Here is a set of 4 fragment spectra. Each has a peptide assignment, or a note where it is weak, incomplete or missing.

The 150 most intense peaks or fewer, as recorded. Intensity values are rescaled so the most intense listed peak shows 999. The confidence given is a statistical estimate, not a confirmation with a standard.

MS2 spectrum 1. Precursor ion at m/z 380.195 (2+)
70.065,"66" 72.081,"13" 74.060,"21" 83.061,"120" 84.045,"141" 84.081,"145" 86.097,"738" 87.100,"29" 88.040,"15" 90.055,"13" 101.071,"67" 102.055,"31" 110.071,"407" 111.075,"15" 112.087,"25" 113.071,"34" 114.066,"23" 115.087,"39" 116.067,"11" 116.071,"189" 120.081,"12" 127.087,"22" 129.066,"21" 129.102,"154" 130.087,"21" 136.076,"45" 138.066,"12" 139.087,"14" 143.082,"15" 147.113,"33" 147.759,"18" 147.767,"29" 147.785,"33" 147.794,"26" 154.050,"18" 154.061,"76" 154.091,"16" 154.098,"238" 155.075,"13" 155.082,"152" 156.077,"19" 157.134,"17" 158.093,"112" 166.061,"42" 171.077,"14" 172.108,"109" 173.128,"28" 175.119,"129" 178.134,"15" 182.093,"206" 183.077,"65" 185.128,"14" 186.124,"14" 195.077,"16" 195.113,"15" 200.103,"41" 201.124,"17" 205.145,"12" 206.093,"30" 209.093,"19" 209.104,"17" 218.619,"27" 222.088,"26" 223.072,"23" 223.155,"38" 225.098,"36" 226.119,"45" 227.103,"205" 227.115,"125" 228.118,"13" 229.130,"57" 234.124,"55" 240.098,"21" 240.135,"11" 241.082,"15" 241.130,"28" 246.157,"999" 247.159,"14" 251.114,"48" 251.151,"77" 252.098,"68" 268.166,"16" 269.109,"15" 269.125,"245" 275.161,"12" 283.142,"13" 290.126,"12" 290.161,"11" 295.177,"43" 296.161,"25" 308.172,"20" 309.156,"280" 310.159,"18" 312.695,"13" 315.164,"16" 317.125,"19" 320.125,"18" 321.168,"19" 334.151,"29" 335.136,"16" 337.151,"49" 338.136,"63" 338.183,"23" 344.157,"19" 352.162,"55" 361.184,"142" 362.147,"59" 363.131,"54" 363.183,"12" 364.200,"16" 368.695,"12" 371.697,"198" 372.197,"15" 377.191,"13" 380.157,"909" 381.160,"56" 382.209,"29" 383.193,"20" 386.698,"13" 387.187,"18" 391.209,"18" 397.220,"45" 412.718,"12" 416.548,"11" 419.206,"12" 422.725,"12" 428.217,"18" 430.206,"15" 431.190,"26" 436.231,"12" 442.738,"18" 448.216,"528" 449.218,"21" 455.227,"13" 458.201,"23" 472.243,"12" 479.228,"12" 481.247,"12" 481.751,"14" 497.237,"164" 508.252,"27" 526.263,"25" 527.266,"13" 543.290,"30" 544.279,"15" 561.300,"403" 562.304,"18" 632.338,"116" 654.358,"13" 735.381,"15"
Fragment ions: 70.065 immonium P; 86.097 immonium L/I; 87.100 immonium L/I isotope; 112.087 immonium R-17; 158.093 y(1)-17; 175.119 y(1); 229.130 y(2)-17; 246.157 y(2); 247.159 y(2) isotope; 321.168 y(6)-17^2; 344.157 y(3)-17; 361.184 y(3); 387.187 ISN(deam)A internal; 430.206 y(4)-18; 431.190 y(4)-17; 448.216 y(4); 449.218 y(4) isotope; 543.290 y(5)-18; 544.279 y(5)-17; 561.300 y(5); 562.304 y(5) isotope
Peptide candidates:
#1 (ac)-GPISN(deam)AR picked at isotope +2 (90%)

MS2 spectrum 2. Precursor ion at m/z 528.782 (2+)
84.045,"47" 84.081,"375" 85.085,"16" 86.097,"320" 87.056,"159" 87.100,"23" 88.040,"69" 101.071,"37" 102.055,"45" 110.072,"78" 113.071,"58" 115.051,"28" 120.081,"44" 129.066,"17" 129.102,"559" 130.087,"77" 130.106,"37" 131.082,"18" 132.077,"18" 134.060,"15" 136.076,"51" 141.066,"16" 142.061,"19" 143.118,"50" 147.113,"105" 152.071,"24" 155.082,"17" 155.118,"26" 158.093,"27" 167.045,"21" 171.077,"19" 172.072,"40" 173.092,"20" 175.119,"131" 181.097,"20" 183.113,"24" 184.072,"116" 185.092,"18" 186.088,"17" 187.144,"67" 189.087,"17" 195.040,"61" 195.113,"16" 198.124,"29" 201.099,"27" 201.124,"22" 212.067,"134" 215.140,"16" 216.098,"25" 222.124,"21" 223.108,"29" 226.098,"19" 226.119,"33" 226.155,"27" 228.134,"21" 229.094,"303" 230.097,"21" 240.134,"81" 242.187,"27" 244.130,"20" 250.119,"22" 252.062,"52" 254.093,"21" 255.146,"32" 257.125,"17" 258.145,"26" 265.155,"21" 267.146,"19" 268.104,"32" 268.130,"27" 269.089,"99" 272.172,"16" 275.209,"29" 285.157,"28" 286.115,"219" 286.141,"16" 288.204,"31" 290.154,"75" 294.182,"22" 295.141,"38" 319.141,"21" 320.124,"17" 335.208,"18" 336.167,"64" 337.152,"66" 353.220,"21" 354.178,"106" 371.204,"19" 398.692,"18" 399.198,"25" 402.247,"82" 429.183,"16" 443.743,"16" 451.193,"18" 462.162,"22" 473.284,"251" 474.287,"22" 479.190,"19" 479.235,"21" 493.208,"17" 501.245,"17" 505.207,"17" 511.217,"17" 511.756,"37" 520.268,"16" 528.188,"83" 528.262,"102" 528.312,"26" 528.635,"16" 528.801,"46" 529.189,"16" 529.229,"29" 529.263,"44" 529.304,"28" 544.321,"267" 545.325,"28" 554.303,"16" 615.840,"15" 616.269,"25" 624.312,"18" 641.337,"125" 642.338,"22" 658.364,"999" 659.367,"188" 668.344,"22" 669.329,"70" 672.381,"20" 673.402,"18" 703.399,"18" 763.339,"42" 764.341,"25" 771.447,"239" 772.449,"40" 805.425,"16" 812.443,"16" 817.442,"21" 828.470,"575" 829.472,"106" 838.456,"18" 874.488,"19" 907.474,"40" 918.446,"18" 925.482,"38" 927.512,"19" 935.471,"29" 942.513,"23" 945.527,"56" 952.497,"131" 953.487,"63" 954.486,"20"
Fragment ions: 84.081 immonium K-17; 85.085 immonium K-17 isotope; 86.097 immonium L/I; 87.056 immonium N; 87.100 immonium L/I isotope; 110.072 immonium H; 120.081 immonium F; 201.099 a(1); 229.094 b(1); 230.097 b(1) isotope; 268.104 b(2)-18; 285.157 GNI internal; 286.115 b(2); 520.268 precursor-17^2; 544.321 y(4); 545.325 y(4) isotope; 624.312 b(5)-17; 641.337 b(5); 642.338 b(5) isotope; 771.447 y(6); 772.449 y(6) isotope; 828.470 y(7); 829.472 y(7) isotope
Peptide candidates:
#1 (ac)-WGNIKFIH (90%)

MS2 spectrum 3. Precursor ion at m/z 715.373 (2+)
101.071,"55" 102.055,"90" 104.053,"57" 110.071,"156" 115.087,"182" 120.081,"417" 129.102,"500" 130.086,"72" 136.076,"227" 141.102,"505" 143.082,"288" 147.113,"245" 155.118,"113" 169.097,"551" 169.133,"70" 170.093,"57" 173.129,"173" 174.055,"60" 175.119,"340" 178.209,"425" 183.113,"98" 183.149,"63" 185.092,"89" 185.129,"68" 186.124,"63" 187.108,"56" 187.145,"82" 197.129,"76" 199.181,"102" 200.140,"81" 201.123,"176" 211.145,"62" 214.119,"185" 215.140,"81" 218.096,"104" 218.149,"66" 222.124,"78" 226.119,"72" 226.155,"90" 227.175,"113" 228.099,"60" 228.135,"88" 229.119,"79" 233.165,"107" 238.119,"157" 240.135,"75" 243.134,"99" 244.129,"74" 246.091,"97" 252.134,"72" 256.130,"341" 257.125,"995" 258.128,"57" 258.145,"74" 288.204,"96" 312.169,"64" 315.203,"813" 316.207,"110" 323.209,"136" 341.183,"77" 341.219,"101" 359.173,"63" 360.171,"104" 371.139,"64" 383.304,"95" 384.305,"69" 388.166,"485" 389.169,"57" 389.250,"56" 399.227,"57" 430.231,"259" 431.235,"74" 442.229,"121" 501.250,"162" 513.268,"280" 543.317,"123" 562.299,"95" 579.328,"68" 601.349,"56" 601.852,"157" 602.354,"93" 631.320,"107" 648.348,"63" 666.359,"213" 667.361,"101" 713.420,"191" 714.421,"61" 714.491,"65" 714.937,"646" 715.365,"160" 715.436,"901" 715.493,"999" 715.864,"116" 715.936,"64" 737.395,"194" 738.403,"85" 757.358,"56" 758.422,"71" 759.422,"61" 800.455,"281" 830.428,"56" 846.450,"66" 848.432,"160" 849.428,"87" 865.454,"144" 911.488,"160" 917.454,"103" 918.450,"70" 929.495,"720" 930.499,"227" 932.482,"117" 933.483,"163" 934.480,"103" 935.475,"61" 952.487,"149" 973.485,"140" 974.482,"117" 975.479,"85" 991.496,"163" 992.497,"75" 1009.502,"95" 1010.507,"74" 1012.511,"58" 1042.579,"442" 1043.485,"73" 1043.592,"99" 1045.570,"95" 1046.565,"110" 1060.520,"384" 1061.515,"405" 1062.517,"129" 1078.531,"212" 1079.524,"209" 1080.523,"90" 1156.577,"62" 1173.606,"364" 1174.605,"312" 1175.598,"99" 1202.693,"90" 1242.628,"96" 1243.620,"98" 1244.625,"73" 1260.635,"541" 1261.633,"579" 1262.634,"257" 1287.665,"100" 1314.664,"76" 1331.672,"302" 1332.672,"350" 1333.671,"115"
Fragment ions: 102.055 immonium E; 104.053 immonium M; 129.102 y(1)-18; 130.086 y(1)-17; 147.113 y(1); 200.140 y(2)-18; 201.123 y(2)-17; 218.149 y(2); 229.119 a(2); 240.135 SGI-18 internal; 258.145 SGI internal; 315.203 y(3); 316.207 y(3) isotope; 399.227 GIID internal; 430.231 y(4); 431.235 y(4) isotope; 543.317 y(5); 713.420 y(7); 714.421 y(7) isotope; 715.365 precursor^2; 715.864 precursor^2 isotope; 800.455 y(8); 911.488 y(9)-18; 929.495 y(9); 930.499 y(9) isotope; 1042.579 y(10); 1043.592 y(10) isotope
Peptide candidates:
#1 (ac)-VN(deam)MIESGIIDPAK (50%)
#2 (ac)-VNMIESGIIDPAK picked at isotope +1 (40%)

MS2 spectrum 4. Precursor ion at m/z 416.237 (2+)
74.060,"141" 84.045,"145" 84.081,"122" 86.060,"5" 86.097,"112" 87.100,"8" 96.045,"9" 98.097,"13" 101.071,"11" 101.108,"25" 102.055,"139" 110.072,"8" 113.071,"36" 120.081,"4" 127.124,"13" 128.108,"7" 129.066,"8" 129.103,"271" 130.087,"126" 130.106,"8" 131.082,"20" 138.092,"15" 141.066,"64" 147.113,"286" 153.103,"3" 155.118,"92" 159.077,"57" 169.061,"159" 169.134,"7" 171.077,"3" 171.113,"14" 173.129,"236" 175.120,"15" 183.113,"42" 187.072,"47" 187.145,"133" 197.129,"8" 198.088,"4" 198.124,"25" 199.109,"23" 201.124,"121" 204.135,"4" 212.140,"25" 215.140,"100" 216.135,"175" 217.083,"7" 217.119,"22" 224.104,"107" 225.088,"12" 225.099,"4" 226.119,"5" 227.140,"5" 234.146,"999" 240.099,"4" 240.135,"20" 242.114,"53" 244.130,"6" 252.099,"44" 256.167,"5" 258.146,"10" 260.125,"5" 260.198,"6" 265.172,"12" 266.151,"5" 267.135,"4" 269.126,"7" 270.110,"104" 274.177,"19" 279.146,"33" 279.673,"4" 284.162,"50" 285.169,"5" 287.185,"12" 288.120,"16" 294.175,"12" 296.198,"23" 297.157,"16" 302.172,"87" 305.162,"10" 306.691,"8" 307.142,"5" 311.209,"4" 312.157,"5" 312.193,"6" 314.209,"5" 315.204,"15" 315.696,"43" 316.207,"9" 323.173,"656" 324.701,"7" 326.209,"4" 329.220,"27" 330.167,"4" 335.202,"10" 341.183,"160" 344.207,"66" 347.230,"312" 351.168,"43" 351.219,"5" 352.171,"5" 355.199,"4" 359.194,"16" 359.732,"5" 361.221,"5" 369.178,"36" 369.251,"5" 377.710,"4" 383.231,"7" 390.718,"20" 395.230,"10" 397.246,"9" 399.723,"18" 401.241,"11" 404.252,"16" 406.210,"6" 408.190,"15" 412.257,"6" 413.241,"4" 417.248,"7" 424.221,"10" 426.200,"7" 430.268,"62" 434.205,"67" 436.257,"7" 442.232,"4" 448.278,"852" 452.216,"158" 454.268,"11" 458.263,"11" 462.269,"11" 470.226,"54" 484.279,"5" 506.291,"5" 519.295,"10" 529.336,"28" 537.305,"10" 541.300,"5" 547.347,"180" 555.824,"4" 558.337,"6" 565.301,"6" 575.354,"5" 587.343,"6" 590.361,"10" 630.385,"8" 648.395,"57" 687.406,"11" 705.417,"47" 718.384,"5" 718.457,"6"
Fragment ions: none made
Peptide candidates: no reliable match

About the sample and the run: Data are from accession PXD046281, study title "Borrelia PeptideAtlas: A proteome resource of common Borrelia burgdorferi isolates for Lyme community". The sample derives from Borreliella burgdorferi. Cultured spirochetes; membrane proteins enriched by surface biotinylation, total proteome fractionated by high pH reversed-phase chromatography; tryptic digests analysed by LC-MS/MS (Q Exactive and other instruments).